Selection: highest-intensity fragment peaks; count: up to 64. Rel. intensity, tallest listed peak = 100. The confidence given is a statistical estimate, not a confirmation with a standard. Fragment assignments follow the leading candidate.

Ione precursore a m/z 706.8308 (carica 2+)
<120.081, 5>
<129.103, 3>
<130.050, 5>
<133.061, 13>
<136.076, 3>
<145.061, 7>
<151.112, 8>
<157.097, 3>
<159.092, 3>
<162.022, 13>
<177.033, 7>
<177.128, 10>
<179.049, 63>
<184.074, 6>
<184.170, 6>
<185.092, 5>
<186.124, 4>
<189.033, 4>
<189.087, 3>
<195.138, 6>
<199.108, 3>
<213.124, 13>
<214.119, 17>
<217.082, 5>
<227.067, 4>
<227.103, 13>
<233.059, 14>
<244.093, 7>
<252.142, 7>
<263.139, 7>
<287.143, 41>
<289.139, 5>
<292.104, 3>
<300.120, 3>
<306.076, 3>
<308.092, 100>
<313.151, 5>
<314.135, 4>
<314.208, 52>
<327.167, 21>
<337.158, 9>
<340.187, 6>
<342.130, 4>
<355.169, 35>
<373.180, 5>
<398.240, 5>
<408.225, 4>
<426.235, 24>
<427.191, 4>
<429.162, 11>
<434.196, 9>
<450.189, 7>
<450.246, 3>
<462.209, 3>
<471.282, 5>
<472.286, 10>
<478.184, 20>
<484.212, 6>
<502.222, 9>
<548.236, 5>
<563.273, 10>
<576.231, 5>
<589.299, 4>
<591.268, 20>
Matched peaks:
y1 133.061
b2 213.124
b3 327.167
b4 426.235
b5 589.299
y2-H2O 244.093
b4-H2O 408.225
a4 398.240
imm Y 136.076
Sequences that fit:
#1 (+42.01)-AVNVYSTSVTSEN | 0.90
Chemical formula: C59H93N15O25; Calculated monoisotopic mass: 1411.6467 Da; Bonds covered: 5 of 12; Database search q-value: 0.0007; From protein: Microtubule-associated protein RP/EB family member 3 (Mapre3, Q6PER3); Residues: 2-14; Observed mass: 1411.647 Da; Residues the ladder does not order: A1-V2, S6-E12

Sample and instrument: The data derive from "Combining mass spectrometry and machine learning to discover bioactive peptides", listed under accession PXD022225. The material is from Mus musculus. Which protease was used? None; the peptides were measured undigested. Fragmentation mode: HCD.